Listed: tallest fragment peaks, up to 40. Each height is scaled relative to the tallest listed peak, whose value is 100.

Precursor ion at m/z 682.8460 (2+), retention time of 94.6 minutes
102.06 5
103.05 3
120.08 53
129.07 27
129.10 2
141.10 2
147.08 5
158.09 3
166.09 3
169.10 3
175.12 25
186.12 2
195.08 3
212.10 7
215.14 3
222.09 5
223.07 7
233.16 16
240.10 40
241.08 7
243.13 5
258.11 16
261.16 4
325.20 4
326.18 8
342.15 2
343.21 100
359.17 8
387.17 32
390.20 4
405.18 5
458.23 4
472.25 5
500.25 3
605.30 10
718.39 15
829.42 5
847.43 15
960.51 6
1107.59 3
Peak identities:
m/z 343.21: y3
m/z 120.08: imm(F)
m/z 240.10: b2-H2O
m/z 387.17: b3-H2O
m/z 175.12: y1
m/z 258.11: b2
m/z 233.16: int FI-CO
m/z 847.43: y7
m/z 718.39: y6
m/z 605.30: y5
m/z 326.18: y3-NH3
m/z 241.08: b2-NH3
m/z 960.51: y8
m/z 102.06: a1
m/z 243.13: int IE
m/z 405.18: b3
m/z 829.42: y7-H2O
m/z 325.20: y3-H2O
m/z 390.20: int FIE
m/z 458.23: y4
m/z 261.16: int FI
m/z 169.10: int PA
m/z 158.09: y1-NH3
m/z 1107.59: y9
m/z 215.14: int IE-CO
m/z 500.25: b4-H2O
m/z 141.10: int PA-CO
Candidate peptides:
1. EQFIEIFDPAR - 0.99
Explained intensity: 83%
Cleavages seen: 8 of 10
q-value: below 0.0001
Precursor neutral mass: 1363.677 Da

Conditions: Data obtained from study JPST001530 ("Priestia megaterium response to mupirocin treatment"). The sample material stems from Priestia megaterium NBRC 15308 = ATCC 14581. Conditions of this sample: strain: NBRC 15308 (ATCC 14581). Proteolysis was carried out with trypsin. Analysis was carried out on Q Exactive.